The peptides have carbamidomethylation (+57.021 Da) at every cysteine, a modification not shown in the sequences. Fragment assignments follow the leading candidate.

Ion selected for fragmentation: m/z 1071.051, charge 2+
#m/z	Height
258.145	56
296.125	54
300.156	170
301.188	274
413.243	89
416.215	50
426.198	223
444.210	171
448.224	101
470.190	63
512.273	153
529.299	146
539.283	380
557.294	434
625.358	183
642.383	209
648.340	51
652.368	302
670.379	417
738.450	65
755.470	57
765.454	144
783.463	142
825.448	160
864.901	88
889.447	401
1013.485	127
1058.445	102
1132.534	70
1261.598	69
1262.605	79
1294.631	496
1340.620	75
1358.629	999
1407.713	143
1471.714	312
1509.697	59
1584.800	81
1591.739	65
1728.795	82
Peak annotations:
258.145  b3
300.156  internal LGE
301.188  y3
413.243  internal LGEL
416.215  a5
426.198  b5-H2O
444.210  b5
448.224  y4
470.190  internal PENE
529.299  a6
539.283  b6-H2O
557.294  b6
642.383  a7
648.340  y6
652.368  b7-H2O
670.379  b7
755.470  a8
765.454  b8-H2O
783.463  b8
825.448  y9-CH4SO
889.447  y9
1132.534  y11
1294.631  y13-CH4SO
1340.620  y13-H2O
1358.629  y13
1407.713  y14-CH4SO
1471.714  y14
1584.800  y15
Interpretation: SGLGELILPENEPGSSIM[Oxidation]PGK
Match probability: 0.90
PTMs: oxidation on M18
Calculated mass: 2140.0722 Da
From protein: Fumarate hydratase, mitochondrial (FH, P07954)
Location: 351-371
Observed mass: 2140.087 Da
Residues whose order the peaks leave open: S1-L3, G4-E5, P9-E10, N11-E12, P13-S15, S16-I17, P19-K21

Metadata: Source species: Homo sapiens. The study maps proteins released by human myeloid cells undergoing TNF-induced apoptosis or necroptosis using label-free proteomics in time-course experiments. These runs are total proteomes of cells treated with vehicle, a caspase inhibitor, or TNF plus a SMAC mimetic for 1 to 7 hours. Conditions of this sample: time: 7 h; method: label-free. Proteolytic enzyme: trypsin. Fragmented by HCD.